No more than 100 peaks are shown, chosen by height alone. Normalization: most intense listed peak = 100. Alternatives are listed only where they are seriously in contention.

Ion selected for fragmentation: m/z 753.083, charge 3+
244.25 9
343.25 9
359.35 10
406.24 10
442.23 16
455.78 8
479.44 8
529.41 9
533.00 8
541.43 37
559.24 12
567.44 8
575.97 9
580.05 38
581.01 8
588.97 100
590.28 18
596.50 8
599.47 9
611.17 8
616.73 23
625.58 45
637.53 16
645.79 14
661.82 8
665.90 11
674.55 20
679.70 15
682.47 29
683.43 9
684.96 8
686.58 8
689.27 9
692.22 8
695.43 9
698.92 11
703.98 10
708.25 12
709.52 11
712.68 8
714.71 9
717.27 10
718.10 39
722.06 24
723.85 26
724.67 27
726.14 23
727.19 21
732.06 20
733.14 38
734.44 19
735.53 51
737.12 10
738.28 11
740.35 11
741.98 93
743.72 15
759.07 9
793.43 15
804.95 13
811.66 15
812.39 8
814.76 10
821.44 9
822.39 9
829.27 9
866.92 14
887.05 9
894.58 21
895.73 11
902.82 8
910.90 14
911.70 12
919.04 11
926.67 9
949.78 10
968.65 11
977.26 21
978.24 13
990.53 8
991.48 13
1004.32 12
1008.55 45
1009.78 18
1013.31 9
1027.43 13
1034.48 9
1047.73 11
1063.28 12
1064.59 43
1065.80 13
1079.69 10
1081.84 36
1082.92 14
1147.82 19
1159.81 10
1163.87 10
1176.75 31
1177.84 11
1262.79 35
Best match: KSVK[Carbamidomethyl]VIVVGNPANTNC[Carbamidomethyl]LTASK
Match confidence: very low
Alternatives: [Carbamidomethyl]-KSVKVIVVGNPANTNC[Carbamidomethyl]LTASK [very low]; K[Carbamidomethyl]SVKVIVVGNPANTNC[Carbamidomethyl]LTASK [very low]
Precursor neutral mass: 2256.227 Da
Matched peaks for the first candidate:
- 588.97: y11++
- 1008.55: y9
- 625.58: b12++
- 733.14: b14++
- 541.43: b10++
- 1081.84: b10
- 1176.75: y11
- 682.47: b13++
- 977.26: b18++
- 894.58: y8
- 674.55: y13++
- 590.28: b11++
- 811.66: b7
- 793.43: y7
- 1082.92: b10 M+1
- 1177.84: y11 M+1
- 895.73: y8 M+1
- 949.78: b9-H2O
- 1079.69: y10
- 406.24: y4
- 926.67: b17++
- 599.47: b5
- 712.68: b6

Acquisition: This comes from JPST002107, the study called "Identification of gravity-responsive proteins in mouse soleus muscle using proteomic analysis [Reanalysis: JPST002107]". Biological source: Mus musculus. Experimental condition: strain: C57BL/6J; material: soleus muscle; treatment: hypergravity. The protease here was trypsin. Mass spectrometer used: LTQ Orbitrap Elite. Expect fragment mass errors of up to 0.5 m/z.